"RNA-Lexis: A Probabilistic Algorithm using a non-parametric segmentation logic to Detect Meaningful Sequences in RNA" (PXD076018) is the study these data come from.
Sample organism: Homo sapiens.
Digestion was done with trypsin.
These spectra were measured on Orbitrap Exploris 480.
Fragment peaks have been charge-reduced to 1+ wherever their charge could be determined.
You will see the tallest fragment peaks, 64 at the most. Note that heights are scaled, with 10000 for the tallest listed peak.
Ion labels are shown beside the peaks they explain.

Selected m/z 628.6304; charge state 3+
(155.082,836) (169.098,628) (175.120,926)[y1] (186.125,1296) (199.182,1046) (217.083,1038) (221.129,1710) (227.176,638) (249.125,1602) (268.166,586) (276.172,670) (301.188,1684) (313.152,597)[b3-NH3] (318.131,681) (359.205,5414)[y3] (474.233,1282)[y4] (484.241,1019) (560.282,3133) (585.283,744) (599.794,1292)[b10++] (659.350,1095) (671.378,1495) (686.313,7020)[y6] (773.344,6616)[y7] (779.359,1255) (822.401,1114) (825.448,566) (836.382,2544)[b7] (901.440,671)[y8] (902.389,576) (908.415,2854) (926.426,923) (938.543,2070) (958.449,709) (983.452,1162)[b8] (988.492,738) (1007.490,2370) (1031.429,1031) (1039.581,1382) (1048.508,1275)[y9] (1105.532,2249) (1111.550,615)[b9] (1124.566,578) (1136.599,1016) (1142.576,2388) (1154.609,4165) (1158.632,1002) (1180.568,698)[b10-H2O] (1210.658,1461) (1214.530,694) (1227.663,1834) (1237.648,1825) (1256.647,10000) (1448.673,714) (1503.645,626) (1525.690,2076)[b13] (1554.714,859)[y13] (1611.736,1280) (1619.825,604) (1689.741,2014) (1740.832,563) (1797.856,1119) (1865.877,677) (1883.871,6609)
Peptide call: (cam)-SGKYDLDFKSPDDPSR
P(correct): 0.30
Other candidates: SGK(cam)YDLDFKSPDDPSR (confidence 0.25); SGKYDLDFK(cam)SPDDPSR (confidence 0.05)